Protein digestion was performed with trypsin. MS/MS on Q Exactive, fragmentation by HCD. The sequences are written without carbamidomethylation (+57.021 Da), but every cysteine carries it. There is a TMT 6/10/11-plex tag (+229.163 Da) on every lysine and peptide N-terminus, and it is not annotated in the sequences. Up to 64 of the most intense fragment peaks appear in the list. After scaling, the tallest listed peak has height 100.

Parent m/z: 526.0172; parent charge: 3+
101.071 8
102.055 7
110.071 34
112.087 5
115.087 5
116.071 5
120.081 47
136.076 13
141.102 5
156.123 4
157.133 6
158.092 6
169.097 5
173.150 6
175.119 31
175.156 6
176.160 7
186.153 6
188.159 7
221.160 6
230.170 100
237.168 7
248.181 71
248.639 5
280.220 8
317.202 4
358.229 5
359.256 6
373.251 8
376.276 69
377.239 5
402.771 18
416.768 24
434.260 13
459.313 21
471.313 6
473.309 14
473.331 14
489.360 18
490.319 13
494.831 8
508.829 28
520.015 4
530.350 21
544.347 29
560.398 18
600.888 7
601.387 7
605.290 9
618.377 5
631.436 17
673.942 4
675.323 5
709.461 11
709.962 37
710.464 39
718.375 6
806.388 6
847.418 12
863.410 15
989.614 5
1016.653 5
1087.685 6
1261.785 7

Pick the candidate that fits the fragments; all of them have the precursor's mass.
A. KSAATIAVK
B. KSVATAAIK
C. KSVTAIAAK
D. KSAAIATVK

B. b and y ions with a match: 4 for A, 11 for B, 5 for C and 4 for D.

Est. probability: 99%
Peak identities: 230.170: intact tag, 358.229: y5-17^2, 376.276: y1, 473.309: b5^2, 489.360: y2, 508.829: b6^2, 520.015: parent-18^3, 544.347: b7^2, 560.398: y3, 600.888: b8^2, 601.387: b8^2 isotope, 631.436: y4, 989.614: y8, 1016.653: b6, 1087.685: b7